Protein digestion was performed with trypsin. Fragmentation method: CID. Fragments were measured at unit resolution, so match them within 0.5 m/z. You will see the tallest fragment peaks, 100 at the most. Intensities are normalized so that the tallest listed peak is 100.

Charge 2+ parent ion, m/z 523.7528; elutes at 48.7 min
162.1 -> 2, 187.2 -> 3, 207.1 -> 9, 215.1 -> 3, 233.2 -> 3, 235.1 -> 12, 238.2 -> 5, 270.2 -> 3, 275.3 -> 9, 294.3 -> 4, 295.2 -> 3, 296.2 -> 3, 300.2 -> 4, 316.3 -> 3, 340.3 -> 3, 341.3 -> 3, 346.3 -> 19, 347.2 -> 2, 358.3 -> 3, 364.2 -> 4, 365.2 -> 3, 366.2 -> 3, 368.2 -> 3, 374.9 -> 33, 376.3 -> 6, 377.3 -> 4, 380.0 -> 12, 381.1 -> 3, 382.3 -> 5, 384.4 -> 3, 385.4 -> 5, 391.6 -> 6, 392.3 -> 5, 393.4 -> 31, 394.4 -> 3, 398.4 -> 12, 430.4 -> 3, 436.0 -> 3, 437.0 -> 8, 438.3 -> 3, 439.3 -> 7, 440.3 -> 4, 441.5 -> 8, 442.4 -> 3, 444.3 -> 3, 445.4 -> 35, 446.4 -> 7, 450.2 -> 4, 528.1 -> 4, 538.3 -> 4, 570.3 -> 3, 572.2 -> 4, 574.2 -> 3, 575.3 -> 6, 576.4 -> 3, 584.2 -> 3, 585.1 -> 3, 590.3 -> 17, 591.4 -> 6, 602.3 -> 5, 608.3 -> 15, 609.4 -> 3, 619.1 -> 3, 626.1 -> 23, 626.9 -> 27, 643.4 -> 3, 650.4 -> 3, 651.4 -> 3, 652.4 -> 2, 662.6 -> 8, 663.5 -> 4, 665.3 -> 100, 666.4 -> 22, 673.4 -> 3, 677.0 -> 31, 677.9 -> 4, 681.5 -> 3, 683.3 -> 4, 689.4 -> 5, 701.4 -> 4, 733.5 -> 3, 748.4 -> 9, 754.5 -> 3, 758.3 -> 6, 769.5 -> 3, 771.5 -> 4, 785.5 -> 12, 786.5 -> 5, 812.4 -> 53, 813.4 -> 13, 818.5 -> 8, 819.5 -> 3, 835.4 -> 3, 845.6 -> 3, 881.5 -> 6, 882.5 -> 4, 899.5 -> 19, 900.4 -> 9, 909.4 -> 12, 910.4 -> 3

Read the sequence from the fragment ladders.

Precursor neutral mass is 1045.491 Da (m/z 523.7528, charge state 2+).

Reading the y ions from the C-terminus, with water plus a proton (19.018) as the start:
y? 275.3: +256.3 = maybe K/Q + K/Q
y? 346.3: +71.0 = A
y? 445.4: +99.1 = V
y? 608.3: +162.9 = Y
y? 665.3: +57.0 = G
y? 812.4: +147.1 = maybe F, or M(+15.99)
y? 899.5: +87.1 = S
What remains between the final y ion and the whole peptide (MH+)? 147.0 = F

b ladder (N-terminus first), start = proton (1.007):
b2 235.1: +234.1 = a gap that may be A + Y, or F + S, or H + P, or M(+15.99) + S (this step gives no order)
b? 602.3: +367.2 = a gap that this step does not resolve
b? 701.4: +99.1 = V
b? 900.4: +199.0 = a gap that may be A + K/Q (this step gives no order)
Last b ion to MH+ minus water: 128.1 = K/Q

b 900.4 plus y 275.3 differs from the neutral mass plus two protons by 128.2 = a gap that may be K/Q, or A + G (this step gives no order)

Together the steps give FS<gap 147.1>GYVA<gap 128.2>(K/Q), with each open stretch written as its mass.

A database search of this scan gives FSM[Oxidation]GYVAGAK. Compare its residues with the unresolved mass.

147.1: M[Oxidation], 147.035 by calculation
128.2: GA, 128.059 by calculation
The whole peptide comes to 1045.490 Da, against 1045.491 measured.

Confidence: near certain
Assigned peaks: a2 (207.1); b2 (235.1); y3 (275.3); y4 (346.3); b3-H2O (364.2); y5 (445.4); y5 13C (446.4); b5-H2O (584.2); y6-H2O (590.3); b5 (602.3); y6 (608.3); y6 13C (609.4); y7 (665.3); y7 13C (666.4); b6-H2O (683.3); b6 (701.4); y8 (812.4); y8 13C (813.4); y9-H2O (881.5); y9 (899.5); b9 (900.4)